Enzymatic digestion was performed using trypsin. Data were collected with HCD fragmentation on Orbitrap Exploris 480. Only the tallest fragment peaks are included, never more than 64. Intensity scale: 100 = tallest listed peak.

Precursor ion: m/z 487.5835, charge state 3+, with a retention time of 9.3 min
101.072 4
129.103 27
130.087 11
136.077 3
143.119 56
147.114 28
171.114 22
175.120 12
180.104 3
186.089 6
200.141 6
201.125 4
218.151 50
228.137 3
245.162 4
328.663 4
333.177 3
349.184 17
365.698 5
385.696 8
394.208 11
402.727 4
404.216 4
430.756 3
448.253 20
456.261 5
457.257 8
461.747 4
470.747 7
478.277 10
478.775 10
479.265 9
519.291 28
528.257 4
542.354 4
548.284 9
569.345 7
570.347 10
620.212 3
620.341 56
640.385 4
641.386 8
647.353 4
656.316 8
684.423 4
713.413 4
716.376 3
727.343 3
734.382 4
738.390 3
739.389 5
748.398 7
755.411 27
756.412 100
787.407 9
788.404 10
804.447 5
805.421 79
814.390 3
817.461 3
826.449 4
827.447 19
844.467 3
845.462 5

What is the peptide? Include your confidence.
DRLYVSAGASHER
Estimated confidence: 99%
Next best: none in contention

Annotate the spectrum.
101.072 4 unassigned
129.103 27 unassigned
130.087 11 unassigned
136.077 3 Imm-Y
143.119 56 unassigned
147.114 28 unassigned
171.114 22 unassigned
175.120 12 y1
180.104 3 unassigned
186.089 6 unassigned
200.141 6 unassigned
201.125 4 unassigned
218.151 50 unassigned
228.137 3 unassigned
245.162 4 unassigned
328.663 4 y6(2+)
333.177 3 unassigned
349.184 17 unassigned
365.698 5 unassigned
385.696 8 unassigned
394.208 11 b7-H2O(2+)
402.727 4 unassigned
404.216 4 unassigned
430.756 3 unassigned
448.253 20 unassigned
456.261 5 unassigned
457.257 8 unassigned
461.747 4 unassigned
470.747 7 unassigned
478.277 10 unassigned
478.775 10 unassigned
479.265 9 unassigned
519.291 28 unassigned
528.257 4 y4
542.354 4 unassigned
548.284 9 b4
569.345 7 unassigned
570.347 10 unassigned
620.212 3 unassigned
620.341 56 unassigned
640.385 4 unassigned
641.386 8 unassigned
647.353 4 b5
656.316 8 y6
684.423 4 unassigned
713.413 4 unassigned
716.376 3 b6-H2O
727.343 3 y7
734.382 4 b6
738.390 3 unassigned
739.389 5 unassigned
748.398 7 unassigned
755.411 27 unassigned
756.412 100 unassigned
787.407 9 b7-H2O
788.404 10 b7-NH3
804.447 5 unassigned
805.421 79 b7
814.390 3 y8
817.461 3 unassigned
826.449 4 unassigned
827.447 19 unassigned
844.467 3 unassigned
845.462 5 unassigned
Likely interfering peptide: RDALIADAK/2 at m/z 486.78, with y1 147.114, y2 218.151, y3 333.177, y4 404.216, b4 456.261, b5 569.345, b6 640.385, b7 755.411, b8 826.449